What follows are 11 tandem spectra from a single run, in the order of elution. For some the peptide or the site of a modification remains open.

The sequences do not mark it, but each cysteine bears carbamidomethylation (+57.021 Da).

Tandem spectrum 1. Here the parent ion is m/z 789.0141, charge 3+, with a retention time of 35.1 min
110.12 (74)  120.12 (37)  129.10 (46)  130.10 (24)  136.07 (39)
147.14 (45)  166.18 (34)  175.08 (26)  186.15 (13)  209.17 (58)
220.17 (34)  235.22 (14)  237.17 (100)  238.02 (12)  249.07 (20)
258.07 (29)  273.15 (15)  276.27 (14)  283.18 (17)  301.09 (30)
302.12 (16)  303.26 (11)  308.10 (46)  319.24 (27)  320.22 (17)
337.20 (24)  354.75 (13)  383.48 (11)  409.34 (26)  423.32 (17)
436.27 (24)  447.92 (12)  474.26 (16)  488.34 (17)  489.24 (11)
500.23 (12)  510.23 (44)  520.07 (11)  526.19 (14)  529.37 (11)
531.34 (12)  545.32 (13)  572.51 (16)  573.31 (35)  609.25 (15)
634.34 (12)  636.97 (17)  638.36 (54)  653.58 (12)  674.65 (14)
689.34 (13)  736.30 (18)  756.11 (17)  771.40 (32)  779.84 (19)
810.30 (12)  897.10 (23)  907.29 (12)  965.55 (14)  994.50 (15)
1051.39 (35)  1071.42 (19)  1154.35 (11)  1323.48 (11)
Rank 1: VHAQHYFSDDNGSD[-18.0106]GDKTYAR
Match probability: 75%
Competing matches: VHAQHYFSDDNGS[-18.0106]DGDKTYAR (10%); VHAQHYFSDDNGSDGD[-18.0106]KTYAR (5%)
These differ only in where the modification sits.
Explained peaks, assuming the first:
| m/z | ion |
|---|---|
| 110.12 | imm H |
| 120.12 | imm F |
| 136.07 | imm Y |
| 175.08 | y1 |
| 209.17 | a2 |
| 237.17 | b2 |
| 308.10 | b3 |
| 409.34 | y3 |
| 436.27 | b4 |
| 510.23 | y4 |
| 526.19 | y10++ |
| 545.32 | a5 |
| 573.31 | b5 |
| 638.36 | y5 |
| 689.34 | y13-H2O++ |
| 736.30 | b6 |
| 756.11 | y20+++ |
| 810.30 | y7 |
| 897.10 | y16++ |
| 907.29 | y8 |
| 965.55 | y17++ |
| 994.50 | y9 |
| 1051.39 | y10 |

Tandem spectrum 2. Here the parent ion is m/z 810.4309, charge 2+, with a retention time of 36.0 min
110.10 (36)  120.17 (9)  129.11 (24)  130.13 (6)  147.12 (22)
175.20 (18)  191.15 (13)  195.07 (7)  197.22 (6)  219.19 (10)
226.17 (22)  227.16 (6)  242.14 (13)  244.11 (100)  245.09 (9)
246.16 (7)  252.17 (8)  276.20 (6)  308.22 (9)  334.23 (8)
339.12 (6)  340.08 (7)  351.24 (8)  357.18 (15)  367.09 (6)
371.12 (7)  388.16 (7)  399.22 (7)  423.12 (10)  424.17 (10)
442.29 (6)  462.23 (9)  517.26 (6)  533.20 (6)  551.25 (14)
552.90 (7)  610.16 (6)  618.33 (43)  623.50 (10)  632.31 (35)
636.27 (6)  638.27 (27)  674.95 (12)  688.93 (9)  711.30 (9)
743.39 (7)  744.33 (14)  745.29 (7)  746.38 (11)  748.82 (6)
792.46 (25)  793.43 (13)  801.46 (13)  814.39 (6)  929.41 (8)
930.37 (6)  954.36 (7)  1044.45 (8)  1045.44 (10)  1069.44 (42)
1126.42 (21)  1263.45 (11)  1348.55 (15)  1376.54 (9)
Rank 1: IQEALRENN[+0.9840]GHLPK
Match probability: 99%
Modified residues: deamidation on N9; Calculated mass: 1618.8427 Da; Intensity explained: 50%; Species: Salmonella phage
Explained peaks:
| m/z | ion |
|---|---|
| 110.10 | imm H |
| 129.11 | y1-H2O |
| 147.12 | y1 |
| 226.17 | y2-H2O |
| 242.14 | b2 |
| 244.11 | y2 |
| 339.12 | y3-H2O |
| 340.08 | y3-NH3 |
| 357.18 | y3 |
| 371.12 | b3 |
| 424.17 | b4-H2O |
| 442.29 | b4 |
| 551.25 | y5 |
| 632.31 | b11++ |
| 688.93 | b12++ |
| 711.30 | b6 |
| 801.46 | prec-H2O++ |
| 954.36 | b8 |
| 1069.44 | b9 |
| 1126.42 | b10 |
| 1263.45 | b11 |
| 1376.54 | b12 |

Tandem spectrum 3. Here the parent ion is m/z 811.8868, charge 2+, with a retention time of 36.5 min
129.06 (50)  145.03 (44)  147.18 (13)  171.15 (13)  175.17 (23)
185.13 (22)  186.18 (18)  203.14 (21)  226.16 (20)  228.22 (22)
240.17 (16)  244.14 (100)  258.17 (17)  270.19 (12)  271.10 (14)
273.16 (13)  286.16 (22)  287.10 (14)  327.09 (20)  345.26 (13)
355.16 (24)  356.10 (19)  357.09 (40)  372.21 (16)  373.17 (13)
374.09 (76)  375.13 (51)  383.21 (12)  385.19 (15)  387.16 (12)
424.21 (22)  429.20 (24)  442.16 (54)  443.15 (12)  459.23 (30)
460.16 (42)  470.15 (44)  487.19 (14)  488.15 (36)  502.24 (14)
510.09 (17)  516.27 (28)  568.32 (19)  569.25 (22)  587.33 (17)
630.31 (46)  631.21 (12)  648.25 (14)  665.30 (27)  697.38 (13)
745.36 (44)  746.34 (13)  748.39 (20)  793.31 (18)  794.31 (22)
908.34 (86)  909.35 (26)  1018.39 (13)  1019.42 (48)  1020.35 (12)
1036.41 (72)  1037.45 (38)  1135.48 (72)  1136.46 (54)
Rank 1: DSN[+0.9840]GIVQYDNSGKPK
Match probability: 95%
Modified residues: deamidation on N3; Calculated mass: 1621.7584 Da; Intensity explained: 55%; Species: Salmonella phage
Explained peaks:
| m/z | ion |
|---|---|
| 129.06 | y1-H2O |
| 147.18 | y1 |
| 175.17 | a2 |
| 203.14 | b2 |
| 226.16 | y2-H2O |
| 244.14 | y2 |
| 355.16 | y3-NH3 |
| 357.09 | b4-H2O |
| 372.21 | y3 |
| 429.20 | y4 |
| 460.16 | a5 |
| 470.15 | b5-H2O |
| 488.15 | b5 |
| 516.27 | y5 |
| 568.32 | y10++ |
| 569.25 | b6-H2O |
| 587.33 | b6 |
| 630.31 | y6 |
| 631.21 | y6 M+1 |
| 745.36 | y7 |
| 746.34 | y7 M+1 |
| 908.34 | y8 |
| 909.35 | y8 M+1 |
| 1036.41 | y9 |
| 1037.45 | y9 M+1 |
| 1135.48 | y10 |
| 1136.46 | y10 M+1 |

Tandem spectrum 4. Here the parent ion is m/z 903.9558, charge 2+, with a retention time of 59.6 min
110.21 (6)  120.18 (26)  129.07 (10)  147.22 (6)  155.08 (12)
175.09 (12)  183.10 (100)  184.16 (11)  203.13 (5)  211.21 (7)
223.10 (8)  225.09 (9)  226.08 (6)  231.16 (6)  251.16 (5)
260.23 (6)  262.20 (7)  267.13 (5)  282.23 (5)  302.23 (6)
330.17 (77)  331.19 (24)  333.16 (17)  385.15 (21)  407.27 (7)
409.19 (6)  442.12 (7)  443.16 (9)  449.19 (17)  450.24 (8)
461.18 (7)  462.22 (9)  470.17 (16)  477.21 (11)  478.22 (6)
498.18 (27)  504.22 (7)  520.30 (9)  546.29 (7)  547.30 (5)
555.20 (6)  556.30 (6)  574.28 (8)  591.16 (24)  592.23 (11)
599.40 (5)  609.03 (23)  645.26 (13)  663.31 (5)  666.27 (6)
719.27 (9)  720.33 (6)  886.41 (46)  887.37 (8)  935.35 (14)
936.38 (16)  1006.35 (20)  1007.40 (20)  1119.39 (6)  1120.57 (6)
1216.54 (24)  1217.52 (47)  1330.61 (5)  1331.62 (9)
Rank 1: [+26.0157]-VGFFNPIASEKEEGTR
Match probability: 90%
Modified residues: an acetaldehyde adduct on the N-terminus; Calculated mass: 1805.8948 Da; Intensity explained: 47%
Explained peaks:
| m/z | ion |
|---|---|
| 120.18 | imm F |
| 155.08 | a2 |
| 175.09 | y1 |
| 183.10 | b2 |
| 302.23 | a3 |
| 330.17 | b3 |
| 333.16 | y3 |
| 449.19 | a4 |
| 462.22 | y4 |
| 477.21 | b4 |
| 574.28 | b5-NH3 |
| 591.16 | y5 or b5 |
| 609.03 | y11++ or b11++ |
| 719.27 | y6 |
| 935.35 | y8 |
| 1006.35 | y9 |
| 1119.39 | y10 |
| 1216.54 | y11 or b11 |
| 1330.61 | y12 |

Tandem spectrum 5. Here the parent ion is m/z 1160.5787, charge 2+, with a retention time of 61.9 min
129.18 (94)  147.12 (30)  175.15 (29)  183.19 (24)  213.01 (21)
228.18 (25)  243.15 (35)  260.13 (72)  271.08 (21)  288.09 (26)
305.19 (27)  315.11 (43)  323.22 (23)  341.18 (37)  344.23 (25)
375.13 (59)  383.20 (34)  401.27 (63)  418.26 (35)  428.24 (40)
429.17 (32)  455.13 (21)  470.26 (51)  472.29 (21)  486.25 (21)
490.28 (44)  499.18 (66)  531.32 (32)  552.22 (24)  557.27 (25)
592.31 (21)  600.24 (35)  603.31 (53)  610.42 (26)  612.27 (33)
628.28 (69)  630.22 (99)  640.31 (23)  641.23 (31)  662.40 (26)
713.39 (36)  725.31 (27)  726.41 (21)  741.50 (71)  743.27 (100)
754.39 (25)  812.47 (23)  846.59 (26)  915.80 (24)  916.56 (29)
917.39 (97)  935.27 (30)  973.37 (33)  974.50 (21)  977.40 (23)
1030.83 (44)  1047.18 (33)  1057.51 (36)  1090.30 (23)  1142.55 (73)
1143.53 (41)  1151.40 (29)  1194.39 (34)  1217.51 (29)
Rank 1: KVLESAIANAEHND[-18.0106]GADIDDLK
Match probability: 70%
Competing matches: KVLESAIANAEHNDGAD[-18.0106]IDDLK (10%)
These differ only in where the modification sits.
Explained peaks, assuming the first:
| m/z | ion |
|---|---|
| 147.12 | y1 |
| 228.18 | b2 |
| 260.13 | y2 |
| 323.22 | b3-H2O |
| 341.18 | b3 |
| 375.13 | y3 |
| 470.26 | b4 |
| 472.29 | y4-H2O |
| 490.28 | y4 |
| 557.27 | b5 |
| 603.31 | y5 |
| 610.42 | b6-H2O |
| 628.28 | b6 |
| 662.40 | y12++ |
| 713.39 | a7 |
| 741.50 | b7 |
| 812.47 | b8 |
| 973.37 | b19++ |
| 1047.18 | y20++ |
| 1057.51 | y10 |
| 1151.40 | prec-H2O++ |
| 1194.39 | y11 |

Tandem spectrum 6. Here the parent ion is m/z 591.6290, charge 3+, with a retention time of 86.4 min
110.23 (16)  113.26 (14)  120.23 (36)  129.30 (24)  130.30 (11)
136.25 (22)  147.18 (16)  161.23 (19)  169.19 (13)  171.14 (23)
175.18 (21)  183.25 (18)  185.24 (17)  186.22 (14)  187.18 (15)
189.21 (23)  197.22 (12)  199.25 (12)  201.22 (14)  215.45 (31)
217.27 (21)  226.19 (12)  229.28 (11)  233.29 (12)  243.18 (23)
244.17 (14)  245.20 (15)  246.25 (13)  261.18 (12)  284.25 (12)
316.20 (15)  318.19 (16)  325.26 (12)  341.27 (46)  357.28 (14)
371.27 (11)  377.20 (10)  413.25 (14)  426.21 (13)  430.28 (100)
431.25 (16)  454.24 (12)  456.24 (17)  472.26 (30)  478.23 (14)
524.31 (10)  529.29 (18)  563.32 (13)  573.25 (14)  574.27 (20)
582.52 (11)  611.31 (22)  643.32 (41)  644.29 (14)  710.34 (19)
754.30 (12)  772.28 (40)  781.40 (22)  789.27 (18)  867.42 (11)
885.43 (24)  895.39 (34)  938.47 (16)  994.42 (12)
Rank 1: [+42.0106]-AGLGMMEGVLENVPSAR
Match probability: 90%
Modified residues: acetylation on the N-terminus; Calculated mass: 1771.8597 Da; Intensity explained: 36%
Explained peaks:
| m/z | ion |
|---|---|
| 171.14 | b2 |
| 175.18 | y1 |
| 284.25 | b3 |
| 316.20 | y3-NH3 |
| 341.27 | b4 |
| 413.25 | y4-NH3 |
| 430.28 | y4 |
| 431.25 | y4 M+1 |
| 454.24 | b5-H2O |
| 472.26 | b5 |
| 529.29 | y5 |
| 643.32 | y6 |
| 644.29 | y6 M+1 |
| 772.28 | y7 |
| 789.27 | b8 |
| 885.43 | y8 |

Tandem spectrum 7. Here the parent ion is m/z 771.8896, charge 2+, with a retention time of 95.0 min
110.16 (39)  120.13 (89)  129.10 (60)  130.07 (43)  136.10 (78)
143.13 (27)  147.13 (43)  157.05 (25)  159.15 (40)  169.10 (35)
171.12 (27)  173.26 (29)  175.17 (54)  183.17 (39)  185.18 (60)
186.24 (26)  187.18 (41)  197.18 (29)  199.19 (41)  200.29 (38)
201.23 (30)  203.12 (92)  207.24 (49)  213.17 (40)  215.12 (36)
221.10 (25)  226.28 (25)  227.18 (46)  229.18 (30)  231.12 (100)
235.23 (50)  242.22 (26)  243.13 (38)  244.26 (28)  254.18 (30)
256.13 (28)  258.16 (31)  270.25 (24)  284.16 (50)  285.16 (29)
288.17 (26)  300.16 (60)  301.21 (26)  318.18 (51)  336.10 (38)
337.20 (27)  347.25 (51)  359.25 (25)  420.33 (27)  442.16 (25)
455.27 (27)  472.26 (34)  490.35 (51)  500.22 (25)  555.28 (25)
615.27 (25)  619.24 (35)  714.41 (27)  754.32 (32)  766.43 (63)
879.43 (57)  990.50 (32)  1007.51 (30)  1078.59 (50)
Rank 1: TESFAQLFEE[+14.0157]SLK
Match probability: 90%
Modified residues: methylation on E10; Calculated mass: 1541.7613 Da; Intensity explained: 35%
Explained peaks:
| m/z | ion |
|---|---|
| 120.13 | imm F |
| 129.10 | y1-H2O |
| 147.13 | y1 |
| 203.12 | a2 |
| 213.17 | b2-H2O |
| 231.12 | b2 |
| 242.22 | y2-H2O |
| 300.16 | b3-H2O |
| 318.18 | b3 |
| 347.25 | y3 |
| 490.35 | y4 |
| 619.24 | y5 |
| 766.43 | y6 |
| 879.43 | y7 |
| 1007.51 | y8 |
| 1078.59 | y9 |

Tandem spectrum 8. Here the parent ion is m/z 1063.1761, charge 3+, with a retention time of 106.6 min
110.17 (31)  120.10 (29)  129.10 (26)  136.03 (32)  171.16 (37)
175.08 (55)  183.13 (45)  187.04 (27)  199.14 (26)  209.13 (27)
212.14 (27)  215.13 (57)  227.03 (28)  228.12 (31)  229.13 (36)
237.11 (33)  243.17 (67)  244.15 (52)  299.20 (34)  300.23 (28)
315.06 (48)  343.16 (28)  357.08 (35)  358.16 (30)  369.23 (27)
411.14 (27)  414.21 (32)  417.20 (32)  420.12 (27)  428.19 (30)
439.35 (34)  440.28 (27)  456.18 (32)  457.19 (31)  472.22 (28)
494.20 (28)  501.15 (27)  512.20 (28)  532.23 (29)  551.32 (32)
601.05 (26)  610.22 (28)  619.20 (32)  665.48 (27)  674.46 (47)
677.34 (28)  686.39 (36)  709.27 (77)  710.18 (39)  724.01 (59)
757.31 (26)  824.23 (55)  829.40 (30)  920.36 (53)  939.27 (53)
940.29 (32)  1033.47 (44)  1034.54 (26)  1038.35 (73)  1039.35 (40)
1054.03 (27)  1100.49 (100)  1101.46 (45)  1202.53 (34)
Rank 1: RGTSVFSGQIGEQVASALCTVVDDGTMMNR as its M+1 isotope
Match probability: 90%
Modified residues: only the fixed ones; Calculated mass: 3185.4904 Da; Intensity explained: 39%
Explained peaks:
| m/z | ion |
|---|---|
| 120.10 | imm F |
| 129.10 | a1 |
| 175.08 | y1 |
| 315.06 | b3 |
| 420.12 | y3 |
| 501.15 | b5 |
| 551.32 | y4 |
| 610.22 | b12++ |
| 674.46 | b13++ |
| 709.27 | y6 |
| 710.18 | y6 M+1 |
| 724.01 | b14++ |
| 824.23 | y7 |
| 829.40 | b17-H2O++ |
| 920.36 | b9 or y17++ |
| 939.27 | y8 |
| 940.29 | y8 M+1 |
| 1033.47 | b10 |
| 1034.54 | b10 M+1 |
| 1038.35 | y9 |
| 1039.35 | y9 M+1 |
| 1202.53 | b12-NH3 |

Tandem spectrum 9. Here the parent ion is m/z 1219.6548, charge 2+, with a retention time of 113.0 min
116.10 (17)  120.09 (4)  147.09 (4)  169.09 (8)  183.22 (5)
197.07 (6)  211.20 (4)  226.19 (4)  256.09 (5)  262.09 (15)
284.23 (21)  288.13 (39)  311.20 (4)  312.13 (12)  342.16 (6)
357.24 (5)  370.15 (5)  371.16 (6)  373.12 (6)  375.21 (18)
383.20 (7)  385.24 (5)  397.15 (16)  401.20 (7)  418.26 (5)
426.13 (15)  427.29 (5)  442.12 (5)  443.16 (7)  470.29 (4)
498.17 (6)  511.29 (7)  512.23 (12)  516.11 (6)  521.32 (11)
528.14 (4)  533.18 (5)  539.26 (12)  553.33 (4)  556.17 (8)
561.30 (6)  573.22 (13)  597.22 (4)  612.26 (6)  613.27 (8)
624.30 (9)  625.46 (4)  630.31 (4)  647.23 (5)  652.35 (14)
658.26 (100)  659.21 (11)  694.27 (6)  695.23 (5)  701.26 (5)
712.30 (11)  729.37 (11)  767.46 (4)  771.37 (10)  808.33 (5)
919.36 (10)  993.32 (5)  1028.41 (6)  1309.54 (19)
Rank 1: SGE[+14.0157]LPVDNFGVPLAGSLIPWIDK
Match probability: 85%
Modified residues: methylation on E3; Calculated mass: 2437.2893 Da; Intensity explained: 47%
Explained peaks:
| m/z | ion |
|---|---|
| 120.09 | imm F |
| 147.09 | y1 |
| 262.09 | y2 |
| 288.13 | b3 |
| 357.24 | y3-H2O |
| 373.12 | a4 |
| 375.21 | y3 |
| 383.20 | b4-H2O |
| 401.20 | b4 |
| 470.29 | a5 |
| 498.17 | b5 |
| 561.30 | y4 |
| 597.22 | b6 |
| 658.26 | y5 |
| 659.21 | y5 M+1 |
| 694.27 | b7-H2O |
| 712.30 | b7 |
| 771.37 | y6 |
| 808.33 | b8-H2O |
| 1028.41 | y9 |
| 1309.54 | y12 |

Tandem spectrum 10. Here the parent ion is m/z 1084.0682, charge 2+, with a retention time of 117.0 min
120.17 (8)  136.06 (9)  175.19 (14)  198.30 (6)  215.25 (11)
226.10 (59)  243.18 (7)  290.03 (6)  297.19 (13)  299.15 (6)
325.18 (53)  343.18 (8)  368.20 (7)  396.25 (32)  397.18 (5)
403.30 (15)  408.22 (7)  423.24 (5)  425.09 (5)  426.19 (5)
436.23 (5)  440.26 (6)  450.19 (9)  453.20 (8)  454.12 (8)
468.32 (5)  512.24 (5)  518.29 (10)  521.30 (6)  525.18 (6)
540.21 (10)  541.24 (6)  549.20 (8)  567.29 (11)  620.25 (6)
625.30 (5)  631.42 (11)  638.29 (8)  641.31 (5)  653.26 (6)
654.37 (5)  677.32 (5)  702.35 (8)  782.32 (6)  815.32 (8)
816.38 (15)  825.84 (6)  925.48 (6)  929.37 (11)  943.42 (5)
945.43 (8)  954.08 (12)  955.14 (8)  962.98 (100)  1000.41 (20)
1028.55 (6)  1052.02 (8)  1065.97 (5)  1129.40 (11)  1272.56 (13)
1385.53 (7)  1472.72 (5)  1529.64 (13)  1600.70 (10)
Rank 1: EIPQVAGSLE[+14.0157]EALNALDLDR
Match probability: 75%
Competing matches: EIPQVAGSLEE[+14.0157]ALNALDLDR (15%)
These differ only in where the modification sits.
Explained peaks, assuming the first:
| m/z | ion |
|---|---|
| 175.19 | y1 |
| 215.25 | a2 |
| 243.18 | b2 |
| 290.03 | y2 |
| 403.30 | y3 |
| 440.26 | a4 |
| 450.19 | b4-H2O |
| 468.32 | b4 |
| 518.29 | y4 |
| 549.20 | b5-H2O |
| 567.29 | b5 |
| 620.25 | b6-H2O |
| 631.42 | y5 |
| 638.29 | b6 |
| 677.32 | b7-H2O |
| 702.35 | y6 |
| 782.32 | b8 |
| 816.38 | y7 |
| 929.37 | y8 |
| 954.08 | y18-H2O++ |
| 962.98 | y18++ |
| 1000.41 | y9 |
| 1129.40 | y10 |
| 1272.56 | y11 |
| 1385.53 | y12 |
| 1472.72 | y13 |
| 1529.64 | y14 |
| 1600.70 | y15 |

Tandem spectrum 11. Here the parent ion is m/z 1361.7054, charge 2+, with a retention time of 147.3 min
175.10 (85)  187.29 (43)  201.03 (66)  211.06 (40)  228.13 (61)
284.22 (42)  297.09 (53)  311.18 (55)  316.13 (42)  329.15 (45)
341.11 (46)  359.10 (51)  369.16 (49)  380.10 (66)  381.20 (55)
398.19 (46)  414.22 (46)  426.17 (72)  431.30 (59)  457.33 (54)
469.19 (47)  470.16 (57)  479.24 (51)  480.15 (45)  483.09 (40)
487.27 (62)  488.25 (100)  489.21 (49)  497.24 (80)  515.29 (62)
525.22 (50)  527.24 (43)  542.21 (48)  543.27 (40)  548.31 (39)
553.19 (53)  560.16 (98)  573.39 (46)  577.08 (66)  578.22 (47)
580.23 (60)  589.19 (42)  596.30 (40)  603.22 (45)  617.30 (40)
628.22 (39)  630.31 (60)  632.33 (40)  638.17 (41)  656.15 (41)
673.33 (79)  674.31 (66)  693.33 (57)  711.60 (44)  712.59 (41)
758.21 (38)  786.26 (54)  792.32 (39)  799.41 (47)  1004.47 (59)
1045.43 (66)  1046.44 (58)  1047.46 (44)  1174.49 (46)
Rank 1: VSVGATVTIMCAATLAEGTTIIENAAR as its M+2 isotope
Match probability: 90%
Modified residues: only the fixed ones; Calculated mass: 2719.3885 Da; Intensity explained: 23%
Explained peaks:
| m/z | ion |
|---|---|
| 175.10 | y1 |
| 228.13 | y2-H2O |
| 414.22 | b5 |
| 431.30 | y4 |
| 497.24 | b6-H2O |
| 515.29 | b6 |
| 560.16 | y5 |
| 596.30 | b7-H2O |
| 673.33 | y6 |
| 786.26 | y7 |
| 1045.43 | y10 |
| 1174.49 | y11 |

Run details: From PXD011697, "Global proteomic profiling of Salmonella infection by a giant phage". Sample from Salmonella phage SPN3US. Conditions of this sample: material: cells; medium: M9CA medium with glucose. The protein sample was treated with trypsin for digestion. MS used: Orbitrap Fusion Lumos. Fragment m/z values are accurate only to about 0.5.